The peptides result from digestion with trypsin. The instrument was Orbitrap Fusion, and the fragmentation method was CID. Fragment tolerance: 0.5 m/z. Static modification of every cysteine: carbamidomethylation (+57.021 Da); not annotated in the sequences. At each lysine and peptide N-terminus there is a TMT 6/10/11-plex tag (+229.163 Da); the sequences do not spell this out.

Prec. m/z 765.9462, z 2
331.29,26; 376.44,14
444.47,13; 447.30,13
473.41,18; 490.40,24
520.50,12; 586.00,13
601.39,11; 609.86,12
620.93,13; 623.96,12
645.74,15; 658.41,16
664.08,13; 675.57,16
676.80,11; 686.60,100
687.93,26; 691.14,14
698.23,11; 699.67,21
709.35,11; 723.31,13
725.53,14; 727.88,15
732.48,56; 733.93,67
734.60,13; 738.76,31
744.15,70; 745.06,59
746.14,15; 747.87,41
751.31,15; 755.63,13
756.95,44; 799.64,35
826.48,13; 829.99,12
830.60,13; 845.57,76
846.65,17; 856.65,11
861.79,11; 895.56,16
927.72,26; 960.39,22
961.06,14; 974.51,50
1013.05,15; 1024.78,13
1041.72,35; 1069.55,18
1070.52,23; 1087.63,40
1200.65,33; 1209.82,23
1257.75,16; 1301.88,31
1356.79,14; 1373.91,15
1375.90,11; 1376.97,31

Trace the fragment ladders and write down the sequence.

Precursor m/z 765.9462, charge 2+, neutral mass 1529.878 Da.

y series, C-terminal end first, starting from the mass of water plus a proton (19.018):
y ion 490.40: +471.38 = a gap, perhaps K(+229.16) + N
y ion 675.57: +185.17 = a gap, perhaps A + N, or G + Q
y ion 732.48: +56.91 = G
y ion 845.57: +113.09 = L/I
y ion 974.51: +128.94 = E
y ion 1087.63: +113.12 = L/I
y ion 1200.65: +113.02 = L/I
MH+ minus the last y ion: 330.24 = T with the terminal +229.16

b-ion series, N-terminus onward, starting at 1.007 (a proton):
b1 331.29: +330.28 = T with the terminal +229.16
b2 444.47: +113.18 = L/I
b4 686.60: +242.13 = a gap, perhaps E + L/I, or N + Q
b5 799.64: +113.04 = L/I
b6 856.65: +57.01 = G
b7 927.72: +71.07 = A
b8 1041.72: +114.00 = N
b10 1209.82: +168.10 = a gap, perhaps A + P
b11 1356.79: +146.97 = F
From: last b ion; to: whole peptide (MH+ - H2O); difference: 156.08 = R

Partial sequence: TLLELGAN[168.10]FR. L stands for leucine or isoleucine, which have the same mass.

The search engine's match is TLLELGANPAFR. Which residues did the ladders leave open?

PA weighs 168.090, for the gap of 168.10.
Total: 1529.877 Da calculated, 1529.878 Da from the precursor.

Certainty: 0.99
Fragment matches: 490.40 is y4, 675.57 is y6, 732.48 is y7, 845.57 is y8, 974.51 is y9, 1087.63 is y10, 1200.65 is y11, 331.29 is b1, 444.47 is b2, 686.60 is b4, 799.64 is b5, 856.65 is b6, 927.72 is b7, 1041.72 is b8, 1209.82 is b10, 1356.79 is b11, 1024.78 is b8-NH3, 756.95 is parent-H2O++, 846.65 is y8 isotope